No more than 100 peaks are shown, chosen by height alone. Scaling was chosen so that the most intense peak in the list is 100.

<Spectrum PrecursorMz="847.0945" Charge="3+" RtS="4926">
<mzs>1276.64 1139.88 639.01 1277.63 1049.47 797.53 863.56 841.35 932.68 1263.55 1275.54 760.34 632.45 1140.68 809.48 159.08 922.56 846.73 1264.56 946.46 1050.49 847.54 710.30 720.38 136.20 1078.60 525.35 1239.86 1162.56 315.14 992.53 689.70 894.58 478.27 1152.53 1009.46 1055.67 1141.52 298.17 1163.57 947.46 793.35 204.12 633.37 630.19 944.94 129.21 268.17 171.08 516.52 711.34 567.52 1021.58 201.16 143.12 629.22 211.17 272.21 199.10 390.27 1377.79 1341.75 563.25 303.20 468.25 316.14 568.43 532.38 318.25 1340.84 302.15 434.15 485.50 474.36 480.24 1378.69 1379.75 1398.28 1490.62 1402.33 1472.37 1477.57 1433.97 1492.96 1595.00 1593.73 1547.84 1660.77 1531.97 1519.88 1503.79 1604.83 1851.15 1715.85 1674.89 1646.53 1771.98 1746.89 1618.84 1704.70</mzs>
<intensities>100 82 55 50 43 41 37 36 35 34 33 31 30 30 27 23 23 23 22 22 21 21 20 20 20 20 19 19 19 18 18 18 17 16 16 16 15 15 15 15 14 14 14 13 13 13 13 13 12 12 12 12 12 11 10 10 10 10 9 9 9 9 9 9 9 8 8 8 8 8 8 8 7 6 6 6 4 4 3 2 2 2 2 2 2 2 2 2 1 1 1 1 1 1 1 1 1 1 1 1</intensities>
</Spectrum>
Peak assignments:
y4	434.15
y5 +E	563.25
y6 +F	710.30
y8 +LV	922.56
y9 +V	1021.58
y10 +G	1078.60
y12 +PT	1276.64
y12++	639.01
y13 +T	1377.79
y13++	689.70
y15 +GL	1547.84
b6	629.22
b9 +YSL	992.53
b10 +G	1049.47
b10++	525.35
b11 +L	1162.56
b12 +T	1263.55
b12++	632.45
b15++ +PTG	760.34
b2-NH3	211.17
a3 or b6++	315.14
y7 or b16++	809.48
precursor-H2O+++	841.35
immonium Y	136.20
y6 M+1	711.34
b10 M+1	1050.49
b11 M+1	1163.57
b12 M+1	1264.56
y12 M+1	1277.63
y13 M+1	1378.69
Proposed peptide: ARDGNDYSLGLTPTGVLVFEGETK
Confidence: 0.99
Calculated mass: 2538.2602 Da | Precursor error: +0.6 ppm | Source protein: Band 4.1-like protein 5 (Epb41l5, Q8BGS1) | Location: 239-262 | Protein's organism: Mus musculus | Precursor neutral mass: 2538.262 Da | Order not fixed by the main ion series: A1-D6, Y7-L9, P13-T14, L17-V18, G21-K24

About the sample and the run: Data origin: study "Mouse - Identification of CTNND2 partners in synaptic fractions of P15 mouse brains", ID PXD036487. The material is from Mus musculus. The sample: strain: Swiss; material: brain synaptic membrane fraction; time: postnatal day 15. Digestion enzyme: trypsin. MS2 spectra: HCD, acquired on Orbitrap Fusion. Fragment m/z values are accurate only to about 0.5.